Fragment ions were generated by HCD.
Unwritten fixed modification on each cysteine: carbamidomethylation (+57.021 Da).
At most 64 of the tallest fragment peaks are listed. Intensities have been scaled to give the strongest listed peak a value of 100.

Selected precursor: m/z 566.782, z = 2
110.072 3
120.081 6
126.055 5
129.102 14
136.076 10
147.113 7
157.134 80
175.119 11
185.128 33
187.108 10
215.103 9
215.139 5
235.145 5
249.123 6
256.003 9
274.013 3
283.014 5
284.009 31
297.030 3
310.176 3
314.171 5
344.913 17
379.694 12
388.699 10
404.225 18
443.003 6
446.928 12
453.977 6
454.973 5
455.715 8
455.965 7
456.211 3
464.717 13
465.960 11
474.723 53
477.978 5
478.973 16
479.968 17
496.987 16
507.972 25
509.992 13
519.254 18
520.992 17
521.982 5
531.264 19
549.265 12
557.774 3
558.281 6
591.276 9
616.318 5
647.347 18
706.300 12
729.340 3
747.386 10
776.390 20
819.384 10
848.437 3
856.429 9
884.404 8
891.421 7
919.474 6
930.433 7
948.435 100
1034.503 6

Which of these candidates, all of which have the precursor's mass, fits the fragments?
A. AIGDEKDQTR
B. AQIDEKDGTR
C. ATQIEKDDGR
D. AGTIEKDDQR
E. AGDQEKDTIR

A

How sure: very high, 99%
Peak identities:
175.119  y1+
404.225  y3+
519.254  y4+
647.347  y5+
776.390  y6+
388.699  y6++
891.421  y7+
948.435  y8+
474.723  y8++
531.264  y9++
185.128  b2+
729.340  b7+
379.694  y6-H2O++
930.433  y8-H2O+
157.134  a2+
557.774  precursor-H2O++